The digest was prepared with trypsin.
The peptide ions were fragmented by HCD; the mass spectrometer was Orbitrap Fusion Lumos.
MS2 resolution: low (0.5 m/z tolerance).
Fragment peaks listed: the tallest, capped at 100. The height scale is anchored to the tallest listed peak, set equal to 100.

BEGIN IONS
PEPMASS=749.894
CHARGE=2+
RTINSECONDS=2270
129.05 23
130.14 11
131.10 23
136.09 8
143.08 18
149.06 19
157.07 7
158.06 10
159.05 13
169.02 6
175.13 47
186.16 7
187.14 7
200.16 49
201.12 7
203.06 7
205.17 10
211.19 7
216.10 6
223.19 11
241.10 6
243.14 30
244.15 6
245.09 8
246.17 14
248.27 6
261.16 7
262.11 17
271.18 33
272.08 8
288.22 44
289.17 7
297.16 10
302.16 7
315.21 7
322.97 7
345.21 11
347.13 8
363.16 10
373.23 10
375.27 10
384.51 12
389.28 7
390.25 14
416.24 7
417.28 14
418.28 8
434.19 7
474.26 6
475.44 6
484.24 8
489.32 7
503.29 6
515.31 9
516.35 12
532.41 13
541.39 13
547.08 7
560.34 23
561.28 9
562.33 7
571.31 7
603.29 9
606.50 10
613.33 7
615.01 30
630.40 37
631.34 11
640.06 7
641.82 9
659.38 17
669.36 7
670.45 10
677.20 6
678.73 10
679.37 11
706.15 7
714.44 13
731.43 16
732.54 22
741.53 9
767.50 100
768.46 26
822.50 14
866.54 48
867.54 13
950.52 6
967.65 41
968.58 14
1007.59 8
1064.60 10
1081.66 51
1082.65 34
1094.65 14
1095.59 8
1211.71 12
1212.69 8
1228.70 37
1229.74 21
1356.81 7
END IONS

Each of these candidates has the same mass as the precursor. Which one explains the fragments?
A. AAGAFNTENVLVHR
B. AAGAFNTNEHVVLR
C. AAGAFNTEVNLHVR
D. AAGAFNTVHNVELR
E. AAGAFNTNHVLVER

D. Matched b and y ions by option: 17 for A, 20 for B, 18 for C, 25 for D and 18 for E.

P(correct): 99%
Labelled peaks: 767.50 y6 | 1081.66 y9 | 200.16 b3 | 866.54 y7 | 175.13 y1 | 288.22 y2 | 967.65 y8 | 630.40 y5 | 1228.70 y10 | 271.18 b4 | 615.01 y10++ | 243.14 a4 | 768.46 y6 iso1 | 732.54 b8 | 1229.74 y10 iso1 | 143.08 b2 | 968.58 y8 iso1 | 417.28 y3 | 390.25 a5 | 867.54 y7 iso1 | 541.39 y9++ | 714.44 b8-H2O or y13++ | 532.41 b6 or y9-H2O++ | 1211.71 b12 or y10-NH3 | 516.35 y4 | 631.34 y5 iso1 | 1064.60 b11-H2O or y9-NH3 | 515.31 b6-NH3 | 418.28 b5 | 613.33 y5-NH3 | 1356.81 y12 | 157.07 y1-H2O | 950.52 y8-NH3